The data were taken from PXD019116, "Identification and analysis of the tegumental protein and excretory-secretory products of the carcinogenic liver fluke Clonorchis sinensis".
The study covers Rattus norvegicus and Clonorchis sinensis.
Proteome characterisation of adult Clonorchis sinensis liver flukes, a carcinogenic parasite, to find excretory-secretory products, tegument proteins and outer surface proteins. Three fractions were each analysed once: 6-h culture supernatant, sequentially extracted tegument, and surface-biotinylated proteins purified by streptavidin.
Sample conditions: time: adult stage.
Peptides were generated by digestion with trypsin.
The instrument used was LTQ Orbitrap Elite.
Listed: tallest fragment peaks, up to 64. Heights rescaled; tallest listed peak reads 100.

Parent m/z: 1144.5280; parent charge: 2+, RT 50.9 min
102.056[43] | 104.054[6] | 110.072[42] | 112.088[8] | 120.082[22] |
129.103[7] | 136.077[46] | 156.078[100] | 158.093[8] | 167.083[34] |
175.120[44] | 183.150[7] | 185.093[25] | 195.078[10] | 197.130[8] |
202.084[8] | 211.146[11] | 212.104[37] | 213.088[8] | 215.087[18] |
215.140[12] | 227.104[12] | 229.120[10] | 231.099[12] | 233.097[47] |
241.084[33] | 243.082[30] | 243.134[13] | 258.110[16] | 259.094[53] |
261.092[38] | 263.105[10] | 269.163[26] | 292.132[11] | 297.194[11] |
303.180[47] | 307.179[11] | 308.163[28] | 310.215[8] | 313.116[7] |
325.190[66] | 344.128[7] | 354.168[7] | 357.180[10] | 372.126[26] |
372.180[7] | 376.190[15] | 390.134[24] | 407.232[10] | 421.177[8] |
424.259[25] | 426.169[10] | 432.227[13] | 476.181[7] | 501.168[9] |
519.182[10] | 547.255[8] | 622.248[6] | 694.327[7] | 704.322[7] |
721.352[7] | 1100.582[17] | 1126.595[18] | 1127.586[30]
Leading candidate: EMEEIESNYQEVIFDYLH [90%]
Calculated mass: 2286.9991 Da
Explained intensity: 43%
Stretches of unproven order: E1-M2, I5-I13
Ion assignments: a1 = 102.056; imm. M = 104.054; imm. H = 110.072; imm. F = 120.082; imm. Y = 136.077; y1 = 156.078; a2 = 233.097; b2-H2O = 243.082; b2 = 261.092; y2 = 269.163; internal EEI-H2O = 354.168; internal QEV = 357.180; b3-H2O = 372.126; internal EEI = 372.180; internal IFD = 376.190; b3 = 390.134; internal YQE = 421.177; internal FDY = 426.169; y3 = 432.227; b4-H2O = 501.168; b4 = 519.182; y4 = 547.255; y5 = 694.327